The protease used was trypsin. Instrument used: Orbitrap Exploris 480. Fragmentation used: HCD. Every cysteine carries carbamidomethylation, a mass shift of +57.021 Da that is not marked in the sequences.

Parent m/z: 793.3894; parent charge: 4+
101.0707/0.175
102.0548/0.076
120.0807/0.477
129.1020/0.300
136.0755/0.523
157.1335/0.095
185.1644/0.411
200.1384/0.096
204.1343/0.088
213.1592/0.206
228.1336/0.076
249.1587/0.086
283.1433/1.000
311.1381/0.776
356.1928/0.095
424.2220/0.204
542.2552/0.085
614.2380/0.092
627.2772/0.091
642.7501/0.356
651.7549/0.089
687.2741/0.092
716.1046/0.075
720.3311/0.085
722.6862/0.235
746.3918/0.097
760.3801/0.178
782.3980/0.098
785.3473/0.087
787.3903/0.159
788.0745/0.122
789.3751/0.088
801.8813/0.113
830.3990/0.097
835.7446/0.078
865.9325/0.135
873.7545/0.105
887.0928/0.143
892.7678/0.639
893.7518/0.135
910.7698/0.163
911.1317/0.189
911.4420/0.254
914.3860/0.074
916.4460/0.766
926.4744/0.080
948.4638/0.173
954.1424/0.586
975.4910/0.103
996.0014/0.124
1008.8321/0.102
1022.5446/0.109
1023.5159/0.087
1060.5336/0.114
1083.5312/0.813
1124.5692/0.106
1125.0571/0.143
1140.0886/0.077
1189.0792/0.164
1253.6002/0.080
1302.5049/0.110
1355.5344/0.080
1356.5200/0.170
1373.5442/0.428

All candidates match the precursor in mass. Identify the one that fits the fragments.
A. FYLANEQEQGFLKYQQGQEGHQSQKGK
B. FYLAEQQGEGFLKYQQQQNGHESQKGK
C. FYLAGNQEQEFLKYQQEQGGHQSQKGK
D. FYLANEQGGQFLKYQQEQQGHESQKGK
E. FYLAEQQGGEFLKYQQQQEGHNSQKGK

Select C (FYLAGNQEQEFLKYQQEQGGHQSQKGK). Number of matched b and y ions: 10 for A, 8 for B, 16 for C, 9 for D and 8 for E.

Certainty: 99%
Peak identities: {"a2": 283.1433, "b2": 311.1381, "y24+++": 916.4460, "y23+++": 892.7678, "y25+++": 954.1424, "Y immonium": 136.0755, "F immonium": 120.0807, "y1-H2O": 129.1020, "b3": 424.2220, "Q immonium": 101.0707, "y20++": 1189.0792, "y15++": 865.9325, "y17++": 996.0014, "y18++": 1060.5336, "y14++": 801.8813, "y19++": 1124.5692, "y22+++": 873.7545, "b26+++": 1008.8321, "int. LAGN": 356.1928, "y2": 204.1343, "y9": 926.4744, "y21+++": 835.7446, "E immonium": 102.0548}